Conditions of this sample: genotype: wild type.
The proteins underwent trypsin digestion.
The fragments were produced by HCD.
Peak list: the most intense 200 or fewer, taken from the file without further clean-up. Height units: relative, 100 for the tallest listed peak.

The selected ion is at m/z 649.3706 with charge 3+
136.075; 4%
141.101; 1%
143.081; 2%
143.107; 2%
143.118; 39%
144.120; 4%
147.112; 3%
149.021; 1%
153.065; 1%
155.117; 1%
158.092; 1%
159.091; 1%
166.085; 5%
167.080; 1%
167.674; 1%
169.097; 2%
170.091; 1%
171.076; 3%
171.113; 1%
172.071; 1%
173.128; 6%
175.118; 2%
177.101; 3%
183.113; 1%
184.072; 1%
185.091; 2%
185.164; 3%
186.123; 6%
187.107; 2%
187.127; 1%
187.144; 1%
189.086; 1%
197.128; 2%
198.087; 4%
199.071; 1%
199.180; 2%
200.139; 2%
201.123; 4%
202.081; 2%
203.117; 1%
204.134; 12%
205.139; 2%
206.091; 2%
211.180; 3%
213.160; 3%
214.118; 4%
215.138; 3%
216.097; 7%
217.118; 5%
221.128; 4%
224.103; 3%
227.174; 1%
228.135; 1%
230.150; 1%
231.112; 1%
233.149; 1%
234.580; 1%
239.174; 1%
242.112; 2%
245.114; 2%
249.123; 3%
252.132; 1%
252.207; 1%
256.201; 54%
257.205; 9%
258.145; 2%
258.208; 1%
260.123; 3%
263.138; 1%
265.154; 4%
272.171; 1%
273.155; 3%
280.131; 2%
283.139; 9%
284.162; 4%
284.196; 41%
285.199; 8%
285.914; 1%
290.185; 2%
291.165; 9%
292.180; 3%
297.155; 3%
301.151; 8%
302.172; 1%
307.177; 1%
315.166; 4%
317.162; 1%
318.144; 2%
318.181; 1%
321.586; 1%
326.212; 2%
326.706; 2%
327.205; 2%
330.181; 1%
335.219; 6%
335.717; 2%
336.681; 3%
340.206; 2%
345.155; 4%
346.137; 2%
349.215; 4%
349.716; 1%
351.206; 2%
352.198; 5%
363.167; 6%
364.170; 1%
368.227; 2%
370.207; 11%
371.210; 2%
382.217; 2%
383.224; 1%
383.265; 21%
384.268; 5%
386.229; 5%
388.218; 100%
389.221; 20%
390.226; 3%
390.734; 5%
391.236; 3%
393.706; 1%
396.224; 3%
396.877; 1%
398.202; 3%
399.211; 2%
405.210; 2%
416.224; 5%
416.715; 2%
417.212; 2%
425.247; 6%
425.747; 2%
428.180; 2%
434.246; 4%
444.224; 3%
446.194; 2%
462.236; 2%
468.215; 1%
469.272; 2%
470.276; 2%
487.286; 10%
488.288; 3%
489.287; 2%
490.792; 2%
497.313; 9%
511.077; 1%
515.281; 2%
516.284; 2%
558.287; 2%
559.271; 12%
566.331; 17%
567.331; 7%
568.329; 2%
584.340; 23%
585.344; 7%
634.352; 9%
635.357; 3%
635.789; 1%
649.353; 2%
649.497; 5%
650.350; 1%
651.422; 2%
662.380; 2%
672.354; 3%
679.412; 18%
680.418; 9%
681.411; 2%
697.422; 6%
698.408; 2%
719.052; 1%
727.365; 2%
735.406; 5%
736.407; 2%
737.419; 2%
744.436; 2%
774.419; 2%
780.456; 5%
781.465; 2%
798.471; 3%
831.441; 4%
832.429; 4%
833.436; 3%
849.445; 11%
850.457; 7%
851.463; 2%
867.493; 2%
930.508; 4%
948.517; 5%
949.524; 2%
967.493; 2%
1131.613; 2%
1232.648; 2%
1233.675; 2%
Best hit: [Carbamidomethyl]-ILVNSITSLVNTFVPSGK
Confidence: likely, 75%
Measured neutral mass: 1945.090 Da
Assignments: 388.218 [y4], 256.201 [a2], 284.196 [b2], 143.118 [a1], 584.340 [b5], 383.265 [b3], 389.221 [y4 iso1], 679.412 [b6-H2O], 566.331 [b5-H2O], 204.134 [y2], 849.445 [y8], 370.207 [y4-H2O], 487.286 [y5], 291.165 [y3], 680.418 [b6-H2O iso1], 283.139 [int. VNS-H2O], 257.205 [a2 iso1], 634.352 [y6], 301.151 [int. VNS], 285.199 [b2 iso1], 567.331 [b5-H2O iso1], 585.344 [b5 iso1], 216.097 [int. NT], 173.128 [int. SI-CO], 363.167 [int. NTF], 697.422 [b6], 186.123 [y2-H2O], 780.456 [b7-H2O], 416.224 [y8-H2O²⁺], 735.406 [y7], 948.517 [y9], 384.268 [b3 iso1], 831.441 [y8-H2O], 214.118 [int. VN], 930.508 [y9-H2O], 198.087 [int. NT-H2O], 315.166 [int. NSI], 201.123 [int. SI], 144.120 [a1 iso1], 284.162 [int. VPS], 345.155 [int. NTF-H2O], 221.128 [int. TF-CO], 147.112 [y1], 488.288 [y5 iso1], 390.226 [y4 iso2], 635.357 [y6 iso1], 213.160 [int. LV], 224.103 [int. PSG-H2O], 185.164 [int. LV-CO], 215.138 [int. IT], 297.155 [int. NSI-H2O], 171.076 [int. TS-H2O], 249.123 [int. TF], 798.471 [b7], 273.155 [y3-H2O], 736.407 [y7 iso1], 187.107 [y2-NH3], 197.128 [int. VP], 242.112 [int. PSG], 867.493 [b8-H2O], 185.091 [int. PS], 949.524 [y9 iso1], 781.465 [b7-H2O iso1], 462.236 [int. VNTF], 371.210 [y4-H2O iso1], 205.139 [y2 iso1], 1232.648 [y12-NH3], 469.272 [y5-H2O], 1131.613 [y11-NH3], 202.081 [int. NS], 489.287 [y5 iso2], 416.715 [y8-NH3²⁺], 568.329 [b5-H2O iso2], 183.113 [int. SI-H2O], 187.144 [int. IT-CO], 302.172 [int. SIT], 231.112 [int. TF-H2O], 364.170 [int. NTF iso1], 189.086 [int. TS], 171.113 [b1], 258.208 [a2 iso2], 187.127 [y2-H2O iso1], 184.072 [int. NS-H2O], 167.080 [int. PS-H2O]